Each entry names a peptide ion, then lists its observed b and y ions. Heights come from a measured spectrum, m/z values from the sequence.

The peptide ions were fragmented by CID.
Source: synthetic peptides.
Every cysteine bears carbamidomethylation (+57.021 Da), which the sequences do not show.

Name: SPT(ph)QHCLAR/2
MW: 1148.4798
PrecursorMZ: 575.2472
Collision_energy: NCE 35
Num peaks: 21
175.119 8 y1
185.092 6 b2
246.156 8 y2
328.668 10 y5^2+
359.240 11 y3
366.106 8 b3
392.698 15 y6^2+
396.131 59 b6^2+
452.673 1 b7^2+
483.205 49 y7^2+
488.191 1 b8^2+
494.165 100 b4
519.271 52 y4
531.731 12 y8^2+
631.224 11 b5
656.330 57 y5
784.388 63 y6
791.254 4 b6
904.338 5 b7
965.402 4 y7
975.375 9 b8

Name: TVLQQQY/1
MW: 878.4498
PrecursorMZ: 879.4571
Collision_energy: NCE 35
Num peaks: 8
310.140 5 y2
314.207 3 b3
438.198 28 y3
442.266 13 b4
566.257 20 y4
570.325 48 b5
679.341 68 y5
698.383 100 b6

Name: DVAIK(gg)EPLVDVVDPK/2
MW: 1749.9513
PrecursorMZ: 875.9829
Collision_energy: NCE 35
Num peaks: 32
244.166 1 y2
286.140 17 b3
359.193 7 y3
399.224 12 b4
458.261 3 y4
555.806 9 y10^2+
557.329 11 y5
641.362 16 b5
647.356 1 b11^2+
672.356 25 y6
676.875 37 y11^2+
696.890 1 b12^2+
733.417 86 y12^2+
754.404 3 b13^2+
768.935 50 y13^2+
770.404 26 b6
771.425 11 y7
802.930 4 b14^2+
818.469 31 y14^2+
867.457 12 b7
884.509 2 y8
980.541 7 b8
981.562 100 y9
1079.609 14 b9
1110.604 84 y10
1194.636 6 b10
1293.705 11 b11
1352.742 43 y11
1392.773 13 b12
1465.826 2 y12
1507.800 68 b13
1536.863 1 y13

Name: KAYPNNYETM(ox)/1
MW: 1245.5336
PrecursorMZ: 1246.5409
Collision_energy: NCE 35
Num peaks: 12
460.255 1 b4
559.207 2 y4
574.298 5 b5
673.250 2 y5
688.341 9 b6
787.293 2 y6
851.405 31 b7
884.345 100 y7
980.447 66 b8
1047.409 63 y8
1081.495 71 b9
1118.446 19 y9

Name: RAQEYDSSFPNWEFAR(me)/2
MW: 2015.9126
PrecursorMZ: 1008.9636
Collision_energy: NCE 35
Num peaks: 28
356.204 1 b3
407.240 7 y3
485.247 7 b4
648.310 6 b5
685.312 1 y11^2+
722.362 1 y5
741.326 1 b12^2+
763.337 74 b6
805.847 2 b13^2+
836.405 2 y6
850.369 3 b7
879.381 1 b14^2+
933.458 11 y7
937.401 4 b8
1080.526 5 y8
1084.469 19 b9
1167.558 3 y9
1254.590 100 y10
1295.565 7 b11
1369.617 4 y11
1481.644 4 b12
1532.680 10 y12
1610.687 9 b13
1661.723 2 y13
1757.755 3 b14
1789.782 1 y14
1828.792 7 b15
1860.819 3 y15

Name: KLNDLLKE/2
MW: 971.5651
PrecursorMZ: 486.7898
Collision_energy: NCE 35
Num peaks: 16
148.060 8 y1
242.186 11 b2
276.155 28 y2
356.229 5 b3
366.200 1 y6^2+
389.239 9 y3
413.263 7 b7^2+
422.742 20 y7^2+
471.256 33 b4
502.324 22 y4
584.340 12 b5
617.350 7 y5
697.424 100 b6
731.393 24 y6
825.519 27 b7
844.477 32 y7

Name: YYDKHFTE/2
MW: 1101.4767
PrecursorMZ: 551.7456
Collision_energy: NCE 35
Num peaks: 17
249.108 31 y2
285.632 4 b4^2+
327.134 21 b2
388.682 6 y6^2+
396.177 8 y3
427.695 10 b6^2+
442.161 17 b3
470.214 24 y7^2+
478.219 76 b7^2+
533.235 31 y4
570.256 3 b4
661.330 20 y5
707.315 5 b5
776.357 100 y6
854.383 37 b6
939.421 13 y7
955.431 7 b7

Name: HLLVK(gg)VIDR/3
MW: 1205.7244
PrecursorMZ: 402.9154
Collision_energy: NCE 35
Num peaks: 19
175.119 50 y1
182.621 2 b3^2+
251.150 18 b2
251.653 3 y4^2+
290.146 29 y2
353.224 68 b5^2+
364.234 16 b3
372.722 34 y5^2+
422.256 6 y6^2+
459.300 16 b7^2+
463.303 81 b4
478.798 8 y7^2+
502.298 100 y4
516.814 5 b8^2+
535.340 2 y8^2+
705.441 9 b5
744.436 3 y5
804.509 2 b6
956.589 1 y7

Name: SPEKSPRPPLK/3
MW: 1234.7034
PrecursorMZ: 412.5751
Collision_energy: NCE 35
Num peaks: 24
130.602 12 y2^2+
147.113 16 y1
185.092 9 b2
265.134 5 b5^2+
305.705 9 y5^2+
313.661 3 b6^2+
314.135 9 b3
354.232 4 y6^2+
357.250 5 y3
391.711 22 b7^2+
397.748 25 y7^2+
440.238 4 b8^2+
442.230 20 b4
454.302 32 y4
461.795 34 y8^2+
488.764 13 b9^2+
526.317 34 y9^2+
529.262 3 b5
545.306 100 b10^2+
574.843 17 y10^2+
610.404 1 y5
626.314 3 b6
707.456 4 y6
794.488 5 y7

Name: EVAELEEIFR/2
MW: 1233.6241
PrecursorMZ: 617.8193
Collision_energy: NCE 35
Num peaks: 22
175.119 3 y1
229.118 9 b2
300.155 3 b3
322.187 56 y2
347.182 1 y5^2+
403.724 2 y6^2+
429.198 10 b4
435.271 30 y3
468.245 11 y7^2+
503.764 31 y8^2+
542.282 16 b5
553.298 4 y9^2+
564.314 55 y4
671.325 7 b6
693.357 93 y5
800.367 6 b7
806.441 100 y6
913.451 17 b8
935.483 23 y7
1006.520 48 y8
1060.520 7 b9
1105.589 3 y9

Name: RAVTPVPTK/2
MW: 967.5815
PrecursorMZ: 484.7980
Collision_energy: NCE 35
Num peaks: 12
147.113 4 y1
214.634 1 b4^2+
248.160 5 y2
327.214 12 b3
345.213 57 y3
361.221 3 b7^2+
411.745 1 b8^2+
428.262 5 b4
541.334 2 y5
624.383 100 b6
812.488 2 y8
822.483 9 b8